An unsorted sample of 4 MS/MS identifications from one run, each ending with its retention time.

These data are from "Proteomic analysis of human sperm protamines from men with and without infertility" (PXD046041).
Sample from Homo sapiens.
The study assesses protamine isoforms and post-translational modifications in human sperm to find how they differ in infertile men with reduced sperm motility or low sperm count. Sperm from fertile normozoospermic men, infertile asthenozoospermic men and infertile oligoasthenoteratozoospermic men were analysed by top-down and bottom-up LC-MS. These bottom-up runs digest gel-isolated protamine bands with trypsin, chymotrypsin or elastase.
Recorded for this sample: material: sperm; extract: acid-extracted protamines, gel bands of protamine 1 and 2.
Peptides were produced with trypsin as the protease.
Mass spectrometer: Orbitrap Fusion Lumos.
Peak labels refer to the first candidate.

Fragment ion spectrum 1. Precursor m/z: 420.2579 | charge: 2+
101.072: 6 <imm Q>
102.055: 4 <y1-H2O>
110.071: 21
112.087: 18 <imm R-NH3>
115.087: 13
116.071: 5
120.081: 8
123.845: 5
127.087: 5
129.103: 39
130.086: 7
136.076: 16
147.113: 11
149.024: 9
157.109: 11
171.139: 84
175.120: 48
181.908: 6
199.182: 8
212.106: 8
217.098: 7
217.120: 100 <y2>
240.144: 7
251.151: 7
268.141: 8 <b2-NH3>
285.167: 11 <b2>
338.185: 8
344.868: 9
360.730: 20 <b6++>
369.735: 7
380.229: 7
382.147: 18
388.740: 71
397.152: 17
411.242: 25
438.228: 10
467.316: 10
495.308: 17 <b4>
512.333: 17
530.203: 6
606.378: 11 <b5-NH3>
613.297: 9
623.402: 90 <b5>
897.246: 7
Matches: {"RQPLKPT": "highly likely"}
RT (min): 12.2

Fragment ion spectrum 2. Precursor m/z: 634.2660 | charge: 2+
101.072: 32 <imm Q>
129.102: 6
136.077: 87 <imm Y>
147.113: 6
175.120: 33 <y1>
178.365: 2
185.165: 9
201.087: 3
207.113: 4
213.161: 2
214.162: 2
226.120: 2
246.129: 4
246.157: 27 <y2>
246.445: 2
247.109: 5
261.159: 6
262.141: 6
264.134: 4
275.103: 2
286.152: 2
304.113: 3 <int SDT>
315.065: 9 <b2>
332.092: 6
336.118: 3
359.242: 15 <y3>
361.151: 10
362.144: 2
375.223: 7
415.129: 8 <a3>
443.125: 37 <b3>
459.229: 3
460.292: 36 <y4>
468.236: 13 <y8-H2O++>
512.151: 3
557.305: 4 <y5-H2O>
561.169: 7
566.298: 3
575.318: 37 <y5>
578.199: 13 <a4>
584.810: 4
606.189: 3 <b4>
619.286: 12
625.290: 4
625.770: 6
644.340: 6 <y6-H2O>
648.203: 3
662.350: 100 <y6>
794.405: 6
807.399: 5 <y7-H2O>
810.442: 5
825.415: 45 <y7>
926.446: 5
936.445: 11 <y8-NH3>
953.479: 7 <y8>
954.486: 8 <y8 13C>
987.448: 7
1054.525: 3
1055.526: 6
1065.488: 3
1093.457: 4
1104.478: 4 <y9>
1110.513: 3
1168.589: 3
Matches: {"YC(triox)QYSDTLAR": "highly likely"}
RT (min): 17.9

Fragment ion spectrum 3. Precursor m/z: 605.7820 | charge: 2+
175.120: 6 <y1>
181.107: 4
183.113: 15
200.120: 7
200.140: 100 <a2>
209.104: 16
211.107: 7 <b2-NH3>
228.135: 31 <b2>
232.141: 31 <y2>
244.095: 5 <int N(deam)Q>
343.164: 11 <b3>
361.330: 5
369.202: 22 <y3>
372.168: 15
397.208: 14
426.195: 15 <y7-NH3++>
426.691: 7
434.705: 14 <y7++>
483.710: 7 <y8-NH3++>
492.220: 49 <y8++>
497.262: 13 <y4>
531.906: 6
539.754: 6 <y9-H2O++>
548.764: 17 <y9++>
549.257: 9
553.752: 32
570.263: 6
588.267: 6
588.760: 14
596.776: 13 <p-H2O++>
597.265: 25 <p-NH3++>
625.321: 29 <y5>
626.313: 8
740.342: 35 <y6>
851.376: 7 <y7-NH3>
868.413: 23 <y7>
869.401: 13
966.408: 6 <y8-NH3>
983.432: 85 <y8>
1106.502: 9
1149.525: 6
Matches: {"NLN(deam)QDQQHGR": "almost certain"}
RT (min): 11.1

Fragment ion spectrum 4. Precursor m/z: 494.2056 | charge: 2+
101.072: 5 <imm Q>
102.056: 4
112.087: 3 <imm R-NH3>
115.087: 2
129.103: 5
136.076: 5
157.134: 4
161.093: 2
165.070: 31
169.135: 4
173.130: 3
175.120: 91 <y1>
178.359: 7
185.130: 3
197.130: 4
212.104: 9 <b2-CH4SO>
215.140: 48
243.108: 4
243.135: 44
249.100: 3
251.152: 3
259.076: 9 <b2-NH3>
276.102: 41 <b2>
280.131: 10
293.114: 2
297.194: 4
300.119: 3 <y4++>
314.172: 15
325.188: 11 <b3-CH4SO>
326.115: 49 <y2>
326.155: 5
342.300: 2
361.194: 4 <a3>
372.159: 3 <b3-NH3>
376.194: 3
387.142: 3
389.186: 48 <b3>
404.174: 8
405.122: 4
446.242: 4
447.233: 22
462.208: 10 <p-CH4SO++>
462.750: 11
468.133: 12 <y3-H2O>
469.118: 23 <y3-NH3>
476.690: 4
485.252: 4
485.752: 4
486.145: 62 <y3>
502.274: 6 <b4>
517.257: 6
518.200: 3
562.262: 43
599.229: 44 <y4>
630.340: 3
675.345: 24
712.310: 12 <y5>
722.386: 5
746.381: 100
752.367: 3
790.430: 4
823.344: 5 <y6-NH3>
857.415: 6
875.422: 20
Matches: {"M(ox)QIIC(cam)C(triox)R": "highly likely"}
RT (min): 14.6